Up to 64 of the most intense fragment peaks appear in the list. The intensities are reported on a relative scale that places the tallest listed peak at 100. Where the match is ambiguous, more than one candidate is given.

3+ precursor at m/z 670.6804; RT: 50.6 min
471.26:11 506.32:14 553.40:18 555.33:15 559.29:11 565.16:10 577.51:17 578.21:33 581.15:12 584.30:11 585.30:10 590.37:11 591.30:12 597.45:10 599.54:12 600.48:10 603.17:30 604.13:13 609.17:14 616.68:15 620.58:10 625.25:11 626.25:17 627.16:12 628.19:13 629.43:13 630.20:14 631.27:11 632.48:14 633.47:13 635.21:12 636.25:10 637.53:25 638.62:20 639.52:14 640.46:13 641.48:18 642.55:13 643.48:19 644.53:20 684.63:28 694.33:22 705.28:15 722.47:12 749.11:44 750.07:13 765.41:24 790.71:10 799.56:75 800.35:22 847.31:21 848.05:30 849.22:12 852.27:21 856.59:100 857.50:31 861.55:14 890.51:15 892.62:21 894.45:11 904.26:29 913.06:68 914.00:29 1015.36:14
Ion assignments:
m/z 856.59: y15^2
m/z 799.56: y14^2
m/z 913.06: y16^2
m/z 749.11: y13^2
m/z 684.63: y12^2
m/z 553.40: y4
m/z 599.54: y10^2
Ranked matches:
1) ANLNTEAVESDSLLHQLR, 90%
Mods: none; Elemental formula: C84H140N26O31; Theoretical neutral mass: 2009.0178 Da; From protein: Ethanolamine phosphotransferase (TCDM_00871, V5BRA5); Position in protein: 147-164; Order not fixed by the main ion series: A1-N2, A7-V8, E9-L14, H15-R18

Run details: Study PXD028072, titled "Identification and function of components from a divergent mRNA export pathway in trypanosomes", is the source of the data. The sample comes from Trypanosoma cruzi Dm28c. Sample conditions: strain: Dm28c; genotype: wild type. Cleavage enzyme: trypsin. Acquisition was done on LTQ Orbitrap XL ETD. Fragment m/z values are accurate only to about 0.5.